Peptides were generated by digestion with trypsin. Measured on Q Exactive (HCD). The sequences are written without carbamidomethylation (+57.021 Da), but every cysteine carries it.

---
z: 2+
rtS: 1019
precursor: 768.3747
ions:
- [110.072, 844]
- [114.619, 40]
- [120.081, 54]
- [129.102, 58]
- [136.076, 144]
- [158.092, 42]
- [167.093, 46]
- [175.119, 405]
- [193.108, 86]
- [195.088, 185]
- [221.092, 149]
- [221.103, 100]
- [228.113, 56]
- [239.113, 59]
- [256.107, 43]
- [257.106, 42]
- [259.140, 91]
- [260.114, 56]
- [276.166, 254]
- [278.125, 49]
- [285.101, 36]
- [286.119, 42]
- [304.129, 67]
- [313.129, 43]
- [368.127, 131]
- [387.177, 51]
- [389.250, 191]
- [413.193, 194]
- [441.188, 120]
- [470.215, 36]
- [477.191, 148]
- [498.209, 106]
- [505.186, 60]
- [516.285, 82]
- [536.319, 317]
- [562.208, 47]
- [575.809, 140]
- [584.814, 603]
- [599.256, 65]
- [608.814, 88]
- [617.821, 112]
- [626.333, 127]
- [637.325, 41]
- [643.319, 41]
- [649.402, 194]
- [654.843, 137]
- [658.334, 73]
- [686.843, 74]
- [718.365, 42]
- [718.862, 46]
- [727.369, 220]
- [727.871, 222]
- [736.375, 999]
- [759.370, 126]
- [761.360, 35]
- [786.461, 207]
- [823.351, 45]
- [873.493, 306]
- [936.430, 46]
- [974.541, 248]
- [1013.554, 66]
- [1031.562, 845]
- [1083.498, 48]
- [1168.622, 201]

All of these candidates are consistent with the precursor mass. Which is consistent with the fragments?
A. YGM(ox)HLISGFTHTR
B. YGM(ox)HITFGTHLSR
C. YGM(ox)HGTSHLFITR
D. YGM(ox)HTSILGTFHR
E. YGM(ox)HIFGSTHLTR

Candidate C. b and y ions with a match: 12 for A, 10 for B, 18 for C, 10 for D and 12 for E.

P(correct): 99%
Peak identities: 175.119 y1 | 276.166 y2 | 389.250 y3 | 536.319 y4 | 649.402 y5 | 786.461 y6 | 873.493 y7 | 974.541 y8 | 1031.562 y9 | 516.285 y9(2+) | 1168.622 y10 | 584.814 y10(2+) | 658.334 y11(2+) | 686.843 y12(2+) | 221.092 b2 | 368.127 b3 | 505.186 b4 | 562.208 b5 | 158.092 y1-NH3 | 259.140 y2-NH3 | 1013.554 y9-H2O | 575.809 y10-H2O(2+) | 626.333 y11-CH4SO(2+) | 654.843 y12-CH4SO(2+) | 304.129 b3-CH4SO | 441.188 b4-CH4SO | 498.209 b5-CH4SO | 599.256 b6-CH4SO | 823.351 b8-CH4SO | 936.430 b9-CH4SO | 1083.498 b10-CH4SO | 477.191 a4 | 736.375 precursor-CH4SO(2+) | 759.370 precursor-H2O(2+) | 167.093 int. HG-CO | 195.088 int. HG | 257.106 int. M(ox)H-CO | 285.101 int. M(ox)H | 110.072 immonium H | 120.081 immonium F | 136.076 immonium Y